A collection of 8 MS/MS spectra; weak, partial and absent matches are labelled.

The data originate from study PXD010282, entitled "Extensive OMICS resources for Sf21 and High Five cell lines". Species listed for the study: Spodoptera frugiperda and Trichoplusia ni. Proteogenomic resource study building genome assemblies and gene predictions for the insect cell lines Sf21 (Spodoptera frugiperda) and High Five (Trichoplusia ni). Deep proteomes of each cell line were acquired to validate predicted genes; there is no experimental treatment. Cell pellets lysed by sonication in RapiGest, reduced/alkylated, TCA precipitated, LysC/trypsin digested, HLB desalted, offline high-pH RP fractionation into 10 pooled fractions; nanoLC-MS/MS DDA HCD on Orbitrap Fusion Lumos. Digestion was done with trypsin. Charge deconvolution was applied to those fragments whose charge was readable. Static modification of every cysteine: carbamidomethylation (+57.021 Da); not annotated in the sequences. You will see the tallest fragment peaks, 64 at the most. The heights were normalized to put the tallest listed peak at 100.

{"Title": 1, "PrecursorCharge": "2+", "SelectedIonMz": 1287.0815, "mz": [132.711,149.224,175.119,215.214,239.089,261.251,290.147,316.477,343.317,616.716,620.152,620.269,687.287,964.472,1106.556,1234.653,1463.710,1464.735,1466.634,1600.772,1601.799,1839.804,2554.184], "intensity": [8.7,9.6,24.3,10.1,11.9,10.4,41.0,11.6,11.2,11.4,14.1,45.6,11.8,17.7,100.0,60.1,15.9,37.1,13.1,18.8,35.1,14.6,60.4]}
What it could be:
1. GVNCVDYYHGGDKPYLISGADDR with an M+2 precursor (prob. 55%)
2. GVN[+0.9840]CVDYYHGGDKPYLISGADDR with an M+1 precursor (prob. 30%)
Neutral mass: 2572.148 Da (M+2 peak)
Fragment ions for the leading candidate:
ion	m/z
y1	175.12
y2	290.15
y6	620.27
y10	1106.56
y11	1234.65
y14	1463.71
y15	1600.77

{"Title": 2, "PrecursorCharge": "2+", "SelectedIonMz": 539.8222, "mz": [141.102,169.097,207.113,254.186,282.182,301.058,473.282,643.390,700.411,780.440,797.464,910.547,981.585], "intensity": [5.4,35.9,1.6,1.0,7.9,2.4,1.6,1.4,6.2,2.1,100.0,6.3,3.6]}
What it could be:
1. PAIPGGLGLGAR (prob. 99%)
Calculated mass: 1077.6295 Da | Neutral mass: 1077.630 Da
Fragment ions:
ion	m/z
a2	141.10
b2	169.10
a3	254.19
b3	282.18
y5	473.28
y7	643.39
y8	700.41
y9-NH3	780.44
y9	797.46
y10	910.55
y11	981.59

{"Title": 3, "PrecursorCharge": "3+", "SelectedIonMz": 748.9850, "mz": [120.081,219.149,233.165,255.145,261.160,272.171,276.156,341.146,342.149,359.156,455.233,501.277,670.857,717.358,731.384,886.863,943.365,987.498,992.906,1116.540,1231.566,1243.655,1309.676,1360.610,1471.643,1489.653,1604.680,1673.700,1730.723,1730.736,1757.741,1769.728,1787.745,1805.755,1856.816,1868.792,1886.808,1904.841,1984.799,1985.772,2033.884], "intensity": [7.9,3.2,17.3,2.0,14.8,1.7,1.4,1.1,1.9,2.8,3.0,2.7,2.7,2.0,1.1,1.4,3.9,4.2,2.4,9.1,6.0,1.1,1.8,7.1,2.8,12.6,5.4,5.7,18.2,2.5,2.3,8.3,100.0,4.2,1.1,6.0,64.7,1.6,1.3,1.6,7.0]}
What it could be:
1. LFVGGS[+79.9663]DEEDENRSESAAPR (prob. 95%)
Calculated mass: 2243.9332 Da | Neutral mass: 2243.933 Da
Fragment ions:
ion	m/z
imm. F	120.08
a2	233.17
y2-NH3	255.15
b2	261.16
y2	272.17
ESAA internal	359.16
y5	501.28
y7	717.36
y17(2+)	943.37
y9	987.50
y18(2+)	992.91
y10	1116.54
y11	1231.57
y12	1360.61
y13-H2O	1471.64
y13	1489.65
y14	1604.68
y15-H3PO4	1673.70
y16-H3PO4	1730.72
y17-H3PO4	1787.75
y18-H3PO4	1886.81
y18	1984.80
y19-H3PO4	2033.88

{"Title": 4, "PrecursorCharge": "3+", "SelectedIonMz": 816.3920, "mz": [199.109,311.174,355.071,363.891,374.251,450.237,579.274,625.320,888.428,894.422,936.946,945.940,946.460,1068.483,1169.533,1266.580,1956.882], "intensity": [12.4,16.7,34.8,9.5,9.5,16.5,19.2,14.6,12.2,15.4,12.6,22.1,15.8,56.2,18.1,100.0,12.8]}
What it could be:
1. ASSPVNPPSELTPTSSDSIETSSR with an M+1 precursor (prob. 90%)
Calculated mass: 2445.1507 Da | Neutral mass: 2446.154 Da (M+1 peak)
Fragment ions:
ion	m/z
TP internal	199.11
PVN internal	311.17
y4	450.24
y5	579.27
PPSELT internal	625.32
y17-H2O(2+)	888.43
y8	894.42
y18-H2O(2+)	936.95
y18(2+)	945.94
y10	1068.48
y11	1169.53
y12	1266.58

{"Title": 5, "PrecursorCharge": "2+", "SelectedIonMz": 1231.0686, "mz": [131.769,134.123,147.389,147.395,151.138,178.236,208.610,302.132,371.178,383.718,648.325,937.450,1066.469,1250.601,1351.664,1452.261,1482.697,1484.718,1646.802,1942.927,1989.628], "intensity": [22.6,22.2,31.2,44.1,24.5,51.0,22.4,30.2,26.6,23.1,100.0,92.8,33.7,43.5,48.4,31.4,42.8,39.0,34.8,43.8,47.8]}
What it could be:
1. SDVSEPSLYMTALETTSPSETSK with an M+1 precursor (prob. 90%)
Calculated mass: 2459.1261 Da | Neutral mass: 2460.123 Da (M+1 peak)
Fragment ions:
ion	m/z
b3	302.13
y6	648.33
y9	937.45
y10	1066.47
y12	1250.60
y13	1351.66
y14	1482.70
y18	1942.93

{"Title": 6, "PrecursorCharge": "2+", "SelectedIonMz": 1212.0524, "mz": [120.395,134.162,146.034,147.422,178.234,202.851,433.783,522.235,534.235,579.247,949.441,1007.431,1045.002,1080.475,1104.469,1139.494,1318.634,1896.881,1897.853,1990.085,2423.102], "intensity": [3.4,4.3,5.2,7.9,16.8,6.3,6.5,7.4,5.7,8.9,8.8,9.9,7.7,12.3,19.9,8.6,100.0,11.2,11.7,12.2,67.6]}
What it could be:
1. GAPDGQPDTHQPTIAEIGDSMER with an M+1 precursor (prob. 60%)
Neutral mass: 2422.090 Da (M+1 peak)
Fragment ions:
ion	m/z
y4	522.24
b11	1104.47
y12	1318.63
y17	1896.88

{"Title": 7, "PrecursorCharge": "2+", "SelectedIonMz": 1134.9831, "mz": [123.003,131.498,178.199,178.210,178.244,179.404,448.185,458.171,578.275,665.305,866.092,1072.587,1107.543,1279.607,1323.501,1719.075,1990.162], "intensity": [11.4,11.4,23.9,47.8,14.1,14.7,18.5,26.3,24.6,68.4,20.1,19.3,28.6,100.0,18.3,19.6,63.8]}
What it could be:
1. QYNSFDSM[+15.9949]GDDTLLSCGSVR with an M+1 precursor (prob. 60%)
Neutral mass: 2267.952 Da (M+1 peak)
Fragment ions:
ion	m/z
y5	578.28
y6	665.31
y10	1107.54
y12	1279.61

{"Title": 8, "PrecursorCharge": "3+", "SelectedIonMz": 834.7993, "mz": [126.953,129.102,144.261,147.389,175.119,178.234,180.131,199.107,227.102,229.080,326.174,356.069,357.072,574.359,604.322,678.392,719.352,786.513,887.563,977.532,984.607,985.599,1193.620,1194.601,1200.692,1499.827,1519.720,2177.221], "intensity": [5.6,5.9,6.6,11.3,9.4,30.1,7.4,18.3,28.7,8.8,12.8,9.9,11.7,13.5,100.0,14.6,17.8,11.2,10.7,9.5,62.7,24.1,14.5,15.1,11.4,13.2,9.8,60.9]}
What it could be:
1. VPEPVRPIN[+0.9840]GIETDPTLVSNLLK (prob. 90%)
Calculated mass: 2501.3741 Da | Neutral mass: 2501.376 Da
Fragment ions:
ion	m/z
y1-H2O	129.10
b3	326.17
y5	574.36
b6	678.39
y7	786.51
y8	887.56
y9	984.61
y11	1200.69
y14	1499.83
y20	2177.22